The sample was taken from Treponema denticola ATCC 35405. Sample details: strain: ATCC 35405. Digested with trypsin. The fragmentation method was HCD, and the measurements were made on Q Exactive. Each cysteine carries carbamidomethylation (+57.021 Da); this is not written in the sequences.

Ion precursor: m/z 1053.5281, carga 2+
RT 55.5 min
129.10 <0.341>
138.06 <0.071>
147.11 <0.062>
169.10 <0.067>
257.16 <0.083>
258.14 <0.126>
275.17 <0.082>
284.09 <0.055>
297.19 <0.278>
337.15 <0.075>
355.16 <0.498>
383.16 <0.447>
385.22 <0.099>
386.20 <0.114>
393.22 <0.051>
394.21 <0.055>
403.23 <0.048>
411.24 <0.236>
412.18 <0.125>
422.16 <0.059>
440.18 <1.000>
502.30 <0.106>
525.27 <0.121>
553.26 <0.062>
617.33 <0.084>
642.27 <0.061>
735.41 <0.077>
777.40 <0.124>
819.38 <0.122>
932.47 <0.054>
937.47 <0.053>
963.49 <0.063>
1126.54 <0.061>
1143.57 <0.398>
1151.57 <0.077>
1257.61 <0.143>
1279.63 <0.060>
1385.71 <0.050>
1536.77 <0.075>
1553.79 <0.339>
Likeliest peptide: EN[-17.0265]GVGIPAKNPNLSDDVQQK, moderate
Labelled peaks:
  129.10 y1-H2O
  147.11 y1
  169.10 int. PA
  257.16 y2-H2O
  258.14 y2-NH3
  275.17 y2
  284.09 b3
  297.19 int. PAK
  355.16 a4
  383.16 b4
  385.22 y3-H2O
  386.20 y3-NH3
  403.23 y3
  411.24 int. PAKN
  412.18 a5
  422.16 b5-H2O
  440.18 b5
  502.30 y4
  525.27 a6
  553.26 b6
  617.33 y5
  642.27 int. PNLSDD
  777.40 y14(2+)
  819.38 y7
  932.47 y8
  963.49 b10
  1126.54 y10-NH3
  1143.57 y10
  1257.61 y11
  1385.71 y12
  1536.77 y14-NH3
  1553.79 y14